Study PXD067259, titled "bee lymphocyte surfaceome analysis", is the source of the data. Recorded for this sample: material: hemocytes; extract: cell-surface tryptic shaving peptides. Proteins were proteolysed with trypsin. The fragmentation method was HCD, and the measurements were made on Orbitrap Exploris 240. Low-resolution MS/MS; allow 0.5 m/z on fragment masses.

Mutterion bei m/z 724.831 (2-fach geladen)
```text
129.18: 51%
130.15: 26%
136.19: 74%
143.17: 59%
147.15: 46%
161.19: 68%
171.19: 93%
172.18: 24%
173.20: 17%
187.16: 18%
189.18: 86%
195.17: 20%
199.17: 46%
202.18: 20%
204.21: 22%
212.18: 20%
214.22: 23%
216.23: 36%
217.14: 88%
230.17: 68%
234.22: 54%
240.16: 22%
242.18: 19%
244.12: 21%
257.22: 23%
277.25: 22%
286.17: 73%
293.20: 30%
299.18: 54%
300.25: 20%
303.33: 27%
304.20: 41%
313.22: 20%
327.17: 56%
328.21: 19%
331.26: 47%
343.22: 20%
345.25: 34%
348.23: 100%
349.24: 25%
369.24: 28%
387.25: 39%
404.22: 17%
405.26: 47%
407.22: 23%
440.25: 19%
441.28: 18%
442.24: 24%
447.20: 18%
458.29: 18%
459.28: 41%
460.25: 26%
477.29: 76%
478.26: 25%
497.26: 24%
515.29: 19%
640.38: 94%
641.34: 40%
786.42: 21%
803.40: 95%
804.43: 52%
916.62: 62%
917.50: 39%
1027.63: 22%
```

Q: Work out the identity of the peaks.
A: 129.18 y1-H2O, 136.19 Imm-Y, 147.15 y1, 161.19 a2, 171.19 b2-H2O, 189.18 b2, 234.22 y2, 286.17 b3-H2O, 304.20 b3, 348.23 y3, 387.25 b4-H2O, 405.26 b4, 477.29 y4, 478.26 y4 13C, 515.29 b5-H2O, 640.38 y5, 641.34 y5 13C, 786.42 y6-NH3, 803.40 y6, 804.43 y6 13C, 916.62 y7, 917.50 y7 13C

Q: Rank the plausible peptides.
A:
1. STDTQLYYENSK - 0.99